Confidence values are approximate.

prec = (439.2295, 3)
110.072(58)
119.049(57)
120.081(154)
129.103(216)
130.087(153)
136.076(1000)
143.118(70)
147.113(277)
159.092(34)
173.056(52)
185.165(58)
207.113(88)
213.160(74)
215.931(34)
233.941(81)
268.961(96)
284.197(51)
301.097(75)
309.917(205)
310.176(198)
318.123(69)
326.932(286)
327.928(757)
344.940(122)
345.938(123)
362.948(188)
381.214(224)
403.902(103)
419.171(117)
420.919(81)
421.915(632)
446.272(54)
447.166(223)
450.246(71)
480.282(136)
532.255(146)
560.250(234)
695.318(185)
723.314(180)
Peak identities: y1-H2O 129.103, y1-NH3 130.087, imm. Y 136.076, y1 147.113, int(LV-CO) 185.165, int(LV) 213.160, int(LVA) 284.197, b2-NH3 301.097, y2 310.176, b2 318.123, y3 381.214, a3 419.171, b3 447.166, y4 480.282, a4 532.255, b4 560.250, a5 695.318, b5 723.314
Likeliest peptide: C(cam)R(cit)ELYLVAYK 90%
Modified residues: carbamidomethylation on C1 and citrullination on R2
Calculated monoisotopic mass: 1314.6642 Da
Mass error: +1.9 ppm
Explained intensity: 52%
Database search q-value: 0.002
Residues the ladder does not order: C1-R2

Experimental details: The sample was obtained from Rattus norvegicus. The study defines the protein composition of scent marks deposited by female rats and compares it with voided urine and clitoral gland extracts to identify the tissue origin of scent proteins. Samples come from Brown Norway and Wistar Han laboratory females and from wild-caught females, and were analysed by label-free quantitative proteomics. Experimental condition: method: nanoLC-MS/MS, data-dependent acquisition, label-free. Enzyme used for proteolysis: trypsin.